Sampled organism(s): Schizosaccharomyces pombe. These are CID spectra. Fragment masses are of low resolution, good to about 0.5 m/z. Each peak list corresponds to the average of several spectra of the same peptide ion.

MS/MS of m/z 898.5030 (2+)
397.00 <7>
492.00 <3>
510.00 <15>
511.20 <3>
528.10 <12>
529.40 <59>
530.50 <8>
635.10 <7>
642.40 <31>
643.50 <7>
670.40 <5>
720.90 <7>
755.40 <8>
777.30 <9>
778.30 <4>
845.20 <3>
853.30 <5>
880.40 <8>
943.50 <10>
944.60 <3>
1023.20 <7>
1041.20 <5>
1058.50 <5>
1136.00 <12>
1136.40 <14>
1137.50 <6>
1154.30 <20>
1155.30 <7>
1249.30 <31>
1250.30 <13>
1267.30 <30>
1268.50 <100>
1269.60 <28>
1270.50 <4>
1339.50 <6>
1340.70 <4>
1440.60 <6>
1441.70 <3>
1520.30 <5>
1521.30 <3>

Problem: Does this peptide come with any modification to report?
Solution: No, there is none to report.

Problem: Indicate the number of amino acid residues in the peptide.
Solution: Peptide length = 17 residues.

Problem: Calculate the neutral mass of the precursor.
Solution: In daltons, 1794.991, from (m/z − 1.00728) × 2.

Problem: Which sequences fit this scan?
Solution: EIITAPLDGMILPGVTR
Posterior probability: 0.99

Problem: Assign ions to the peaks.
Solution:
y6	642.40
y7	755.40
y9	943.50
y10	1058.50
y12	1268.50
y13	1339.50
y13++	670.40
y14	1440.60
y14++	720.90
y15++	777.30
b5	528.10
b8	853.30
b11	1154.30
b12	1267.30
b5-H2O	510.00
b10-H2O	1023.20
b11-H2O	1136.40
y5 or y10++	529.40
y6 13C	643.50
y9 13C	944.60
b11-H2O 13C	1137.50
b11 13C	1155.30
y12 13C	1269.60
y13 13C	1340.70
y14 13C	1441.70

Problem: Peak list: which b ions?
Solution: b5, b8, b11 and b12.

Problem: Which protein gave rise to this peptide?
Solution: Branched-chain-amino-acid aminotransferase, mitochondrial (eca39, O14370), residues 309 to 325.

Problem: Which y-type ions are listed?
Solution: y6, y7, y9, y10, y12, y13, y14 and y15.